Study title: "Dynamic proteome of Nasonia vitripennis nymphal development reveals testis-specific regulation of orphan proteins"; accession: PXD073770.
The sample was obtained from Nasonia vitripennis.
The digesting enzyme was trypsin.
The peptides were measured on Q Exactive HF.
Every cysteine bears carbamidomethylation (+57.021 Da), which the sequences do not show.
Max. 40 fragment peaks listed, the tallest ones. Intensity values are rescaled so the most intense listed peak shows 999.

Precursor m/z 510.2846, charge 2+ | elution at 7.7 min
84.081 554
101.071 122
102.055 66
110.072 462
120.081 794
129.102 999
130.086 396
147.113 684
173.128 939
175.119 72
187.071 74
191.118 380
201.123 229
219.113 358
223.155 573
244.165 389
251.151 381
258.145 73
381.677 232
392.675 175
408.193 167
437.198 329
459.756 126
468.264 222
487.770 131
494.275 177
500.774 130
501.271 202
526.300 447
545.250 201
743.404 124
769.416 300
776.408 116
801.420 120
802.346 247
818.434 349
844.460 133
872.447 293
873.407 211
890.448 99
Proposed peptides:
* HIKDPNAPK	0.99
Theoretical neutral mass: 1018.5560 Da; Precursor error: -1.3 ppm; Matched intensity: 45%; Bonds covered: 4 of 8; Precursor neutral mass: 1018.555 Da; Residues the ladder does not order: H1-I2, K3-D4, P5-A7
Peak assignments: y1 at 147.113, y2 at 244.165, y5 at 526.300, y7 at 769.416, b2 at 251.151, b4 at 494.275, b7 at 776.408, y1-H2O at 129.102, y1-NH3 at 130.086, a2 at 223.155, immonium K-NH3 at 84.081, immonium H at 110.072